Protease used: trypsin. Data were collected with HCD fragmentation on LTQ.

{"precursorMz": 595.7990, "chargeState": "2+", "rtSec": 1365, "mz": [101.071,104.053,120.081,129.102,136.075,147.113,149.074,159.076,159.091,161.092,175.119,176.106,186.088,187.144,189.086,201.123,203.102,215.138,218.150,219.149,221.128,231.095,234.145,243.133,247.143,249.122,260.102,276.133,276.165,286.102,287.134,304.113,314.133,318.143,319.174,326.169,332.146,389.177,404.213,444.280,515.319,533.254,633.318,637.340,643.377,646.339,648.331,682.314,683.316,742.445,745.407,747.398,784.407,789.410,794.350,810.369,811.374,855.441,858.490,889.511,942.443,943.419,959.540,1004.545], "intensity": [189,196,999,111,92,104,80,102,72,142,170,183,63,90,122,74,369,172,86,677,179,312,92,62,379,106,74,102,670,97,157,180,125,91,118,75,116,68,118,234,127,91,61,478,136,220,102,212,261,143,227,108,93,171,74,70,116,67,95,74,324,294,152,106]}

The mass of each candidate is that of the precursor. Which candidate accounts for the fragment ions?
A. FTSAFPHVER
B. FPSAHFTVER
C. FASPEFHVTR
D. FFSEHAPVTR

The peptide is FTSAFPHVER (A). b and y ions matched in the spectrum: 6 for A, 1 for B, 2 for C and 2 for D.

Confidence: 99%
Assignments: 120.081 is immonium F, 175.119 is y(1), 221.128 is a(2), 249.122 is b(2), 287.134 is y(2)-17, 318.143 is b(3)-18, 319.174 is y(5)(2+), 389.177 is b(4)-18, 637.340 is y(5), 784.407 is y(6), 855.441 is y(7)